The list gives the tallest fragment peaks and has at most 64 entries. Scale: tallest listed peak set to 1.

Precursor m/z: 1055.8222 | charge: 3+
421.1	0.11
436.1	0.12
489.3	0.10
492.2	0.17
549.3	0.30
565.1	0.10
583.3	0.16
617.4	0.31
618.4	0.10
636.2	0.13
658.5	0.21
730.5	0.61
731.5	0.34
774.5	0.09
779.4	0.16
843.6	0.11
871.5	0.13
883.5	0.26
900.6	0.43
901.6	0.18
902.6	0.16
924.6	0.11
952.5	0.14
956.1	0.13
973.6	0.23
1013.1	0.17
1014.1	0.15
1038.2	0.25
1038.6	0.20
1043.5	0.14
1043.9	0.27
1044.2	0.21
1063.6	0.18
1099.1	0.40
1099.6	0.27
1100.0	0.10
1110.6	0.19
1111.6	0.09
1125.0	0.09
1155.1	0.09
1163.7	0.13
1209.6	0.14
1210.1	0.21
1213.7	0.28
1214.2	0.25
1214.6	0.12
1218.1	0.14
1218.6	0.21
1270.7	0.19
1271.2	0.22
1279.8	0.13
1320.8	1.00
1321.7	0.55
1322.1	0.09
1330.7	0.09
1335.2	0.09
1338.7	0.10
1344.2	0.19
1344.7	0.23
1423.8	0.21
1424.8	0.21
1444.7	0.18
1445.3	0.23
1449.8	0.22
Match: FESNFNTQATNRN(deam)TDGSTDYGILQINSR as its M+1 isotope
Assignment confidence: 0.80
Alternative assignments: none found
Explained peaks:
mz,ion
730.5,y6
900.6,y8
1099.1,y20^2
731.5,y6 iso1
617.4,y5
1213.7,y22^2
1423.8,y13
1424.8,y13 iso1
1344.2,y24^2
1270.7,y23^2
1063.6,y9 or y19^2
901.6,y8 iso1
1444.7,y26^2
1013.1,y18^2
1218.1,b22^2
871.5,b15^2
956.1,y17^2
1279.8,y11
843.6,y7
1338.7,b24^2
618.4,y5 iso1
489.3,y4

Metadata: The biological source of the sample is Sulfobacillus thermosulfidooxidans. Experimental condition: strain: DSM 9293; genome: GCF_900176145.1; material: planktonic cells. Digested with trypsin. MS instrument: LTQ Orbitrap Elite. Low-resolution MS/MS; allow 0.5 m/z on fragment masses.